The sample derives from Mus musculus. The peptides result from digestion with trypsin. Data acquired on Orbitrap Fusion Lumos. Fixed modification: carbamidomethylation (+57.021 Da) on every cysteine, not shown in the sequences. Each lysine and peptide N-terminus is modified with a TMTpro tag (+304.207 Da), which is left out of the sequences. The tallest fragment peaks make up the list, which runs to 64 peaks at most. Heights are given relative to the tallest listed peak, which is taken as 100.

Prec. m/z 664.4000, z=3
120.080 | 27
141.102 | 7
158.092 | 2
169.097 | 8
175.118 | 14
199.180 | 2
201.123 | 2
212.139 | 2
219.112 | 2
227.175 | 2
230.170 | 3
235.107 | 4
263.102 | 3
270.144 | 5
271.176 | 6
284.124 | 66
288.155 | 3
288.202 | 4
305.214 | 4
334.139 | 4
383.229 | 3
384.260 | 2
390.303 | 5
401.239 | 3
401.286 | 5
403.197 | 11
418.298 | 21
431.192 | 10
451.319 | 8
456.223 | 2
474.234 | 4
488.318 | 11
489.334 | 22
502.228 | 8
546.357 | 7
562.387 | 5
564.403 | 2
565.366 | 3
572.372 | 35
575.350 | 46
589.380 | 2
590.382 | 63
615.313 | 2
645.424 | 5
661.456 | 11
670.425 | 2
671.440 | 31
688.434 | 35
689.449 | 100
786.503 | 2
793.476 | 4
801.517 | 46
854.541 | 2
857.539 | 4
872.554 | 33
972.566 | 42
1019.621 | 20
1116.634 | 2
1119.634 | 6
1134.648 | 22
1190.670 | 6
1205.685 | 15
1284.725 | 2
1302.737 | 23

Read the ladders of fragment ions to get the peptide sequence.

Precursor (3+) at m/z 664.4000: neutral mass 1990.178 Da.

y ions in order from the C-terminus, measured from water plus a proton (19.018):
y1 175.118: +156.100 = R
y2 288.202: +113.084 = L/I
y3 401.286: +113.084 = L/I
y4 488.318: +87.032 = S
y5 575.350: +87.032 = S
y6 688.434: +113.084 = L/I
y7 801.517: +113.083 = L/I
y8 872.554: +71.037 = A
y9 1019.621: +147.067 = F
y10 1134.648: +115.027 = D
y11 1205.685: +71.037 = A
y12 1302.737: +97.052 = P
From: last y ion; to: whole peptide (MH+); difference: 688.45 = a stretch of undetermined residues

b series | from N-terminus | start H+ (1.007):
b1 418.298: +417.291 = L/I with the terminal +304.21
b2 489.334: +71.036 = A
b3 590.382: +101.048 = T
b4 689.449: +99.067 = V
b5 786.503: +97.054 = P
b6 857.539: +71.036 = A
b7 972.566: +115.027 = D
b8 1119.634: +147.068 = F
b9 1190.670: +71.036 = A

LATVPADFALLSSLLR matches; calculated mass 1990.179 Da. The ladders do not distinguish L from I.

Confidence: confident
Fragment matches: 689.45 b4, 284.12 int(PAD), 590.38 b3, 575.35 y5, 801.52 y7, 972.57 b7, 688.43 y6, 572.37 b3-H2O, 872.55 y8, 671.44 b4-H2O, 120.08 imm(F), 1302.74 y12, 489.33 b2, 1134.65 y10, 418.30 b1, 1019.62 y9, 1205.69 y11, 175.12 y1, 488.32 y4, 661.46 a4, 431.19 int(PADF), 169.10 int(PA), 502.23 int(PADFA), 141.10 int(PA-CO), 271.18 y2-NH3, 1119.63 b8, 1190.67 b9, 270.14 int(LSS-H2O), 390.30 a1, 562.39 a3, 401.29 y3, 334.14 int(ADF), 288.20 y2, 857.54 b6, 235.11 int(DF-CO), 305.21 cleaved tag, 263.10 int(DF), 288.16 int(LSS), 401.24 int(LLSS), 199.18 int(LL-CO), 1284.73 y12-H2O, 615.31 int(PADFAL), 1116.63 y10-H2O, 201.12 int(TV), 384.26 y3-NH3, 670.43 y6-H2O, 158.09 y1-NH3, 854.54 y8-H2O, 219.11 int(FA), 227.18 int(LL), 786.50 b5